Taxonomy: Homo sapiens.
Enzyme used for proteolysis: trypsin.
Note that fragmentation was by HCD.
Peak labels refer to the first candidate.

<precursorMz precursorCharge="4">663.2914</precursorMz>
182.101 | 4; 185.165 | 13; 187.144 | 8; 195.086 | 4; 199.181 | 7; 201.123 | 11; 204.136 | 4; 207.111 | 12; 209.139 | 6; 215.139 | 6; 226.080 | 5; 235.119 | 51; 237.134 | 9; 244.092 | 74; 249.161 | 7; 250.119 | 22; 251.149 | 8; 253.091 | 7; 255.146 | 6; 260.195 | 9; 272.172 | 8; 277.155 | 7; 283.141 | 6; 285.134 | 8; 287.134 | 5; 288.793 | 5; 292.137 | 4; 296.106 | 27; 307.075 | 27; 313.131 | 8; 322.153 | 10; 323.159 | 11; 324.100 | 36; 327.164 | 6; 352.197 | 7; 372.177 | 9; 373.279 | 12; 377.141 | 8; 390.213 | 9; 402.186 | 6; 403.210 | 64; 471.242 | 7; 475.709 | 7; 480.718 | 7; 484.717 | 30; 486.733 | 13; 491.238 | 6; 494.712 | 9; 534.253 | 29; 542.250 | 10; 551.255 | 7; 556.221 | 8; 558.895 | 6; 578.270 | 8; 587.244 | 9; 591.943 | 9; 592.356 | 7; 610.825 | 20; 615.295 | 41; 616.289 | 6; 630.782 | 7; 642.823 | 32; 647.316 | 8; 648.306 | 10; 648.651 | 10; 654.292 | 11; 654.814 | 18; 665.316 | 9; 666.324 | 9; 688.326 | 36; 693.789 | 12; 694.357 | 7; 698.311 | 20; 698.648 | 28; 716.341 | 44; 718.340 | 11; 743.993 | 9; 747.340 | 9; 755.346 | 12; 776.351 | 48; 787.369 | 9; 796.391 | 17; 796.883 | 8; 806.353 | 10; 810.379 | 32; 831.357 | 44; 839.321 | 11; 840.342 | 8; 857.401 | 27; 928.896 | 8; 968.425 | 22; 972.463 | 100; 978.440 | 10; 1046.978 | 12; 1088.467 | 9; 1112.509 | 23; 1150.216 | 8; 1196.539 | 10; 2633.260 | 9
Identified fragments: y2 at 272.172 | y3 at 403.210 | y5 at 615.295 | y6 at 716.341 | y7 at 831.357 | y8 at 968.425 | y8²⁺ at 484.717 | y9²⁺ at 534.253 | y12²⁺ at 693.789 | y16²⁺ at 928.896 | y17²⁺ at 978.440 | y18²⁺ at 1046.978 | y18³⁺ at 698.311 | y19³⁺ at 743.993 | y20³⁺ at 776.351 | b2 at 324.100 | b8²⁺ at 494.712 | y2-NH3 at 255.146 | y8-H2O²⁺ at 475.709 | a2 at 296.106 | internal PHH at 372.177 | internal PHHV at 471.242 | y18³⁺ isotope at 698.648
Candidate: YC(+57.02)PHHVGHYLGM(+15.99)DVHDTPDMPR
Est. probability: 0.99
Modified residues: carbamidomethylation on C2 and oxidation on M12; Molecular formula: C114H164N34O34S3; Theoretical neutral mass: 2649.1311 Da; Mass error: +2.0 ppm; Protein's organism: Homo sapiens; Measured neutral mass: 2649.136 Da; Stretches of unproven order: Y1-C2, G7-H8, Y9-L10, G11-D13, P18-D19, P21-R22